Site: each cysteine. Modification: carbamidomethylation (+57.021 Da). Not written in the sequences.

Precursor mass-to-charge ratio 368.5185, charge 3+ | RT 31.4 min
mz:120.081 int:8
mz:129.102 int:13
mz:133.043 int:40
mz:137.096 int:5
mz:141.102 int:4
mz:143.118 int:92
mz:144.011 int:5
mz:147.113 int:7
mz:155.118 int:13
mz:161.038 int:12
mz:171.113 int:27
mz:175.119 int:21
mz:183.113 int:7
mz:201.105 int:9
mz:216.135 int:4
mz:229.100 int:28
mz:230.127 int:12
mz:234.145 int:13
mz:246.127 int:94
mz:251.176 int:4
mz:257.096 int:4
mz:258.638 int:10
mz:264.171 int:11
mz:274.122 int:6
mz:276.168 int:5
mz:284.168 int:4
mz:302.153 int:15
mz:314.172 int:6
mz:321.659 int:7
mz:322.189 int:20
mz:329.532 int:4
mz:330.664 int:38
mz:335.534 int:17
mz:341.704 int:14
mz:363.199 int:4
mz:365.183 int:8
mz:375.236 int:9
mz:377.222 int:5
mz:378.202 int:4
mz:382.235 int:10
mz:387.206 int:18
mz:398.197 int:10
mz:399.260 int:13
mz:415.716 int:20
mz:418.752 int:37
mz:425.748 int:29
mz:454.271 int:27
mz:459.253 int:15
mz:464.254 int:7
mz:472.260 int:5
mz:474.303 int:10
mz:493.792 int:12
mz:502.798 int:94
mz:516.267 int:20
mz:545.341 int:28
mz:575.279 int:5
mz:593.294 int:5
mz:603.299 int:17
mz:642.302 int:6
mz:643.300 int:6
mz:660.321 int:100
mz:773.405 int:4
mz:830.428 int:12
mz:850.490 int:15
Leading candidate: CLGLGSGHFR (prob. 99%)
Molecular formula: C47H74N16O13S; Error: -0.5 ppm; Bonds covered: 9 of 9; Observed mass: 1102.534 Da; Residues whose order the peaks leave open: none
Fragment annotation: F immonium = 120.081, a1 = 133.043, int LG-CO = 143.118, int LG = 171.113, y1 = 175.119, y3^2 = 230.127, a2 = 246.127, y4^2 = 258.638, b2 = 274.122, y5^2 = 302.153, y6-H2O^2 = 321.659, y2 = 322.189, y6^2 = 330.664, y7-H2O^2 = 378.202, y7^2 = 387.206, y8^2 = 415.716, y9^2 = 472.260, y4 = 516.267, y5 = 603.299, y6-NH3 = 643.300, y6 = 660.321, y7 = 773.405, y8 = 830.428

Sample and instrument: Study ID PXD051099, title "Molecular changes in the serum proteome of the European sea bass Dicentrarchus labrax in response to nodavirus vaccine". The biological source of the sample is Dicentrarchus labrax. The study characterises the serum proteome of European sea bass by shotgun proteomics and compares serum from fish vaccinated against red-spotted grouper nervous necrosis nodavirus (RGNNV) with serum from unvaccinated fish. Serum proteins run briefly into SDS-PAGE, excised as a single band, trypsin digested; peptides separated by reverse-phase nanoLC (Vanquish Neo) and analysed label-free on an Orbitrap Exploris 480. Conditions of this sample: material: blood serum. Proteins were subjected to digestion with trypsin. Mass spectrometer: Orbitrap Exploris 480.